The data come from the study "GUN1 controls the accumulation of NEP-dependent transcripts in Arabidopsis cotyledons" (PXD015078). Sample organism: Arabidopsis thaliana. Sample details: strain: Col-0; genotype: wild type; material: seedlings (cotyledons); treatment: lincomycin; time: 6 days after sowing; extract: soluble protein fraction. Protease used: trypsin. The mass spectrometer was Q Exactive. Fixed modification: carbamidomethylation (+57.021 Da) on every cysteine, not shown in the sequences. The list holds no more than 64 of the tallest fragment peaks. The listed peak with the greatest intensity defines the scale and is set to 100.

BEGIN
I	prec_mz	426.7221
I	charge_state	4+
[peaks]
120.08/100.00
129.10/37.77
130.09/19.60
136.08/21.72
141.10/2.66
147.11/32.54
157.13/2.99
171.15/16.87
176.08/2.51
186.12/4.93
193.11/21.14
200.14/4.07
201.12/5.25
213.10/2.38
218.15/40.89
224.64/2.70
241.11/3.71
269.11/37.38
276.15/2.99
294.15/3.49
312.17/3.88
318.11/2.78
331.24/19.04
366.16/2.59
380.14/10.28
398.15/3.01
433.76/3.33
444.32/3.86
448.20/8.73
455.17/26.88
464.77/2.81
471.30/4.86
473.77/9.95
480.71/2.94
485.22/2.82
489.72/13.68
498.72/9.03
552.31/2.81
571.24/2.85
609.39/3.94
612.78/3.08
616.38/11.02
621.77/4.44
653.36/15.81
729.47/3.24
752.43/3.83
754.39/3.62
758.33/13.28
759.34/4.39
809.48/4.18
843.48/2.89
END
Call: HMEGFGVHTYTLIAK 99%
PTMs: none
Chemical formula: C78H118N20O21S
Monoisotopic mass: 1702.8501 Da
Precursor mass error: +5.4 ppm
Explained intensity: 76%
Backbone bonds with an ion: 10 of 14
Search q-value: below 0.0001
Measured neutral mass: 1702.859 Da
Order taken from the database: H1-M2, F5-V7, Y10-T11
Matched peaks: 147.11: y1, 218.15: y2, 331.24: y3, 444.32: y4, 809.48: y7, 473.77: y8^2, 269.11: b2, 398.15: b3, 455.17: b4, 758.33: b7, 448.20: b8^2, 498.72: b9^2, 129.10: y1-H2O, 130.09: y1-NH3, 200.14: y2-H2O, 201.12: y2-NH3, 464.77: y8-H2O^2, 380.14: b3-H2O, 489.72: b9-H2O^2, 571.24: b10-H2O^2, 621.77: b11-H2O^2, 241.11: a2, 318.11: internal MEG, 120.08: F immonium, 136.08: Y immonium